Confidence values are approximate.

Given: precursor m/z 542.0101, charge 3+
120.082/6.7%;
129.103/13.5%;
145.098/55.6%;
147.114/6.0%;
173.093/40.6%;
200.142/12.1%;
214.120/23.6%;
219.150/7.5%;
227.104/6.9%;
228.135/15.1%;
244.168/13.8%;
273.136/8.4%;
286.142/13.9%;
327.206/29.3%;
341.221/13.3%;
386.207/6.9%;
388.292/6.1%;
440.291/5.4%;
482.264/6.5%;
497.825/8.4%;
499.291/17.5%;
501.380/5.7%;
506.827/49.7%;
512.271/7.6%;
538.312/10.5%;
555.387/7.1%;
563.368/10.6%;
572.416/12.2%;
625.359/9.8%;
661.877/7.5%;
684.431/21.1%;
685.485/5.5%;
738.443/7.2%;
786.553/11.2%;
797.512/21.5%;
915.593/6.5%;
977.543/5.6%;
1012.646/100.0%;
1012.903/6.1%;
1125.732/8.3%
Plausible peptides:
1. TAVNLLPETLAILKK - almost certain, 99%
Mods: none; Theoretical neutral mass: 1622.9971 Da; Precursor mass error: +7.0 ppm; Share of listed intensity explained: 81%
Labelled peaks:
129.103  y1-18
145.098  a2
147.114  y1
173.093  b2
200.142  int. NL-28
214.120  int. VN
227.104  int. PE
228.135  int. NL
244.168  a3
327.206  int. VNL
341.221  int. NLL
386.207  b4
388.292  y3
440.291  int. VNLL
482.264  b5-17
497.825  y9-18^2
499.291  b5
501.380  y4
506.827  y9^2
512.271  int. PETLA
555.387  y5-17
563.368  y10^2
572.416  y5
625.359  int. PETLAI
786.553  y7
915.593  y8
1012.646  y9
1125.732  y10

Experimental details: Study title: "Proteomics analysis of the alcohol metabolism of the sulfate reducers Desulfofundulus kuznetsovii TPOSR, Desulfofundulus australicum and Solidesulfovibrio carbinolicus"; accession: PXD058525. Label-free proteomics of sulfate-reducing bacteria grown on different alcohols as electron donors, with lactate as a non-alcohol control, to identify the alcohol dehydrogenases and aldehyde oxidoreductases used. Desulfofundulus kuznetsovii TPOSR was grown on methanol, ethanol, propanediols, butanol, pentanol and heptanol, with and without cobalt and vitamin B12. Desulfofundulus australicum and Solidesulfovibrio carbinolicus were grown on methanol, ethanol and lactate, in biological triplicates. Conditions of this sample: material: cells; genotype: wild type; treatment: electron donor: ethanol; dose: 20 mM; medium: sulfate basal medium with cobalt and vitamin B12; time: mid-exponential phase. Digest: trypsin. Run on Orbitrap Exploris 480, fragmented with HCD.